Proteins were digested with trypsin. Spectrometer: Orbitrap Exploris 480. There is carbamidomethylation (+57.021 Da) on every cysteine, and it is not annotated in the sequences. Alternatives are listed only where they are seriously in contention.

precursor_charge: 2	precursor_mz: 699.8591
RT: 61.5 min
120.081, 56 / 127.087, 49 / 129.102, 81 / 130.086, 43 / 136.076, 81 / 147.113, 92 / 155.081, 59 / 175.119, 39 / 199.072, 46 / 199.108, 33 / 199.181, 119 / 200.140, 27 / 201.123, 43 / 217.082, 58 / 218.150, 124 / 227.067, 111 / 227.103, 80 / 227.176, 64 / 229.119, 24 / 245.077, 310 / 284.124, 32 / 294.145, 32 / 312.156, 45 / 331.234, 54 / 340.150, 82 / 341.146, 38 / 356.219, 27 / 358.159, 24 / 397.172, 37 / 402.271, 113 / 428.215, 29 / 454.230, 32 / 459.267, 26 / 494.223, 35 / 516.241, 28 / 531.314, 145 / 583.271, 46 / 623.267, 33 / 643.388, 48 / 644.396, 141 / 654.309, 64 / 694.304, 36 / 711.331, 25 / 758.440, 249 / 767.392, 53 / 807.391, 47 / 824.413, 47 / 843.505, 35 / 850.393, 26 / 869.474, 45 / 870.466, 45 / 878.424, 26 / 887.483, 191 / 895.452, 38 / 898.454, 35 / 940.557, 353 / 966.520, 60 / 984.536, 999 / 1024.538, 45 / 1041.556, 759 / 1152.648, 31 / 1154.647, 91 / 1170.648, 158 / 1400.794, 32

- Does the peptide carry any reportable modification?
  No, there is none to report.

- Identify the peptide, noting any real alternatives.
  EDLGPENLEALAK
Confidence: 99%

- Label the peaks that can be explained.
  147.113 y1, 218.150 y2, 331.234 y3, 402.271 y4, 531.314 y5, 644.396 y6, 758.440 y7, 887.483 y8, 984.536 y9, 1041.556 y10, 1154.647 y11, 245.077 b2, 358.159 b3, 129.102 y1-H2O, 130.086 y1-NH3, 200.140 y2-H2O, 201.123 y2-NH3, 869.474 y8-H2O, 966.520 y9-H2O, 1024.538 y10-NH3, 227.067 b2-H2O, 340.150 b3-H2O, 397.172 b4-H2O, 494.223 b5-H2O, 623.267 b6-H2O, 850.393 b8-H2O, 217.082 a2, 127.087 internal GP-CO, 155.081 internal GP, 199.108 internal PE-CO, 227.103 internal PE, 229.119 internal DL, 284.124 internal GPE, 341.146 internal PEN, 428.215 internal NLEA, 454.230 internal PENL, 583.271 internal PENLE, 654.309 internal PENLEA

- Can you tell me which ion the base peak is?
  m/z 984.536, ion y9, the last 9 residues (PENLEALAK), charge 1+.